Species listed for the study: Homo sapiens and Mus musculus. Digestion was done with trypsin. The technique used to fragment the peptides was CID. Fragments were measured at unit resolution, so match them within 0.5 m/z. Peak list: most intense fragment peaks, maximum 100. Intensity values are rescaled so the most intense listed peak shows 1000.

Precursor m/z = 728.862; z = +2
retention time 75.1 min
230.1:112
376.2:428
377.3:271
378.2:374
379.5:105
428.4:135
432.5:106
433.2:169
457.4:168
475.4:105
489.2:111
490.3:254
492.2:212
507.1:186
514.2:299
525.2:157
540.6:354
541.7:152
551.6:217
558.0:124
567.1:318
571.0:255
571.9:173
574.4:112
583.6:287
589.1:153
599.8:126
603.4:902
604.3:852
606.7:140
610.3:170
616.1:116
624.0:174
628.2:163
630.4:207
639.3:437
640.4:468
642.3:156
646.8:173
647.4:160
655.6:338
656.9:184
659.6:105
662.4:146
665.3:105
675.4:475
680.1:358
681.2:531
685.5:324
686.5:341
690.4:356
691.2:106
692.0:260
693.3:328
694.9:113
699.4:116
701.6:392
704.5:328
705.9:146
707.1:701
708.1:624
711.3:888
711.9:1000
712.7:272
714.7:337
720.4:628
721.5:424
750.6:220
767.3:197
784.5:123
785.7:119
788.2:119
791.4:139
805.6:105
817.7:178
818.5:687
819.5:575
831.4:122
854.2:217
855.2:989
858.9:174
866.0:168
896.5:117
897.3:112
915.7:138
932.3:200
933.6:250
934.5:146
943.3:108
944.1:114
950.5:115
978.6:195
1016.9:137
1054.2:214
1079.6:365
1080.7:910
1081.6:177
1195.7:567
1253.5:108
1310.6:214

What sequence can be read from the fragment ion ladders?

The neutral mass calculated from the precursor m/z 728.862 and charge 2+ is 1455.709 Da.

Beginning at water plus a proton (19.018), read the y ions from the C-terminus:
y 378.2: +359.2 = unidentified residues
y 525.2: +147.0 = F
y 639.3: +114.1 = N
y 767.3: +128.0 = Q
y 854.2: +86.9 = S
y 1080.7: +226.5 = a gap, perhaps E + P, or L/I + L/I
MH+ - last y ion: 376.0 = F with the terminal +229.16

b ladder as read from the N-terminus, with a proton (1.007) as the base:
b2 490.3: +489.3 = a gap, perhaps E + M, or F + L/I, or L/I + M(+15.99), or P + Y, after taking off the terminal +229.16
b3 603.4: +113.1 = L/I
b4 690.4: +87.0 = S
b5 818.5: +128.1 = Q
b7 1079.6: +261.1 = a gap, perhaps C(+57.02) + T, or F + N, or M(+15.99) + N
Remaining mass between the last b ion and MH+ - H2O: 359.1 = unidentified residues

Across the two ladders, b 490.3 to the complement of y 1080.7: 113.3 = L/I

From these steps alone: (tmt)-FLLSQNF<gap 359.2>. Mass does not tell L from I, so L stands for either.

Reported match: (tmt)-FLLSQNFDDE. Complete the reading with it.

359.2 = DDE (calculated 359.096)
Whole peptide: calculated 1455.708 Da, measured 1455.709.

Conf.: very high
Annotated peaks:
378.2  y3
490.3  b2
525.2  y4
603.4  b3
639.3  y5
662.4  a4
690.4  b4
767.3  y6
818.5  b5
854.2  y7
1079.6  b7
1080.7  y9
1081.6  y9 13C